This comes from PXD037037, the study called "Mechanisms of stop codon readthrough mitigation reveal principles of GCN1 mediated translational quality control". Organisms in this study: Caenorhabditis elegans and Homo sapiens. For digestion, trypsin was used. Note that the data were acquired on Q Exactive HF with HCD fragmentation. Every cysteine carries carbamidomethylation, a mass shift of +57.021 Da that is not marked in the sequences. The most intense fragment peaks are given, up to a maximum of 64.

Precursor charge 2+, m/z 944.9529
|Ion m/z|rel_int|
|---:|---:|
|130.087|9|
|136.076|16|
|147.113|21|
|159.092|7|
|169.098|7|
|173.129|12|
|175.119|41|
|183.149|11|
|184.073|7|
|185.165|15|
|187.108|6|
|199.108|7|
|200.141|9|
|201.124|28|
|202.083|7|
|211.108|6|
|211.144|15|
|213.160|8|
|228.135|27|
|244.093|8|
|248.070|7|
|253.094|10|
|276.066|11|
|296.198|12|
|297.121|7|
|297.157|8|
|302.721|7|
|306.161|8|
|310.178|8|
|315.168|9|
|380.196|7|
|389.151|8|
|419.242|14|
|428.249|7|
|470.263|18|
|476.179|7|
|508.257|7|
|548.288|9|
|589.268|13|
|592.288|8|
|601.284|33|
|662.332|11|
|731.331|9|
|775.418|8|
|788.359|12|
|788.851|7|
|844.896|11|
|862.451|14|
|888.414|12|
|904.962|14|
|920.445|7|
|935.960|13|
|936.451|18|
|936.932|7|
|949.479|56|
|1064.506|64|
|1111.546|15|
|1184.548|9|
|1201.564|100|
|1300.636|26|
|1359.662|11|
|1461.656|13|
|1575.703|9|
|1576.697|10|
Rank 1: LSLN[+0.9840]CVHDSSINELMR
Estimated confidence: probable
Chemical formula: C77H129N23O28S2 | Theoretical neutral mass: 1887.8819 Da | Mass error: +5.0 ppm | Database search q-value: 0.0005 | Protein match: Nop domain-containing protein (nol-58, O45012) | Position in protein: 101-116 | Protein's organism: Caenorhabditis elegans | Neutral mass: 1887.891 Da
Matched peaks: 173.129 = a2 | 175.119 = y1 | 200.141 = int. IN-CO | 201.124 = b2 | 228.135 = int. IN | 244.093 = int. NE | 248.070 = int. N[+0.9840]C-CO | 253.094 = int. HD | 276.066 = int. N[+0.9840]C | 296.198 = b3-H2O | 297.157 = int. SIN-H2O | 306.161 = y2 | 315.168 = int. SIN | 389.151 = int. LN[+0.9840]C | 419.242 = y3 | 470.263 = int. INEL | 548.288 = y4 | 589.268 = b5 | 592.288 = y10-H2O^2 | 601.284 = y10^2 | 662.332 = y5 | 775.418 = y6 | 788.359 = y13^2 | 844.896 = y14^2 | 862.451 = y7 | 888.414 = y15^2 | 935.960 = p-H2O^2 | 936.451 = p-NH3^2 | 949.479 = y8 | 1064.506 = y9 | 1184.548 = y10-NH3 | 1201.564 = y10 | 1300.636 = y11 | 1575.703 = y13 | 1576.697 = y13 iso1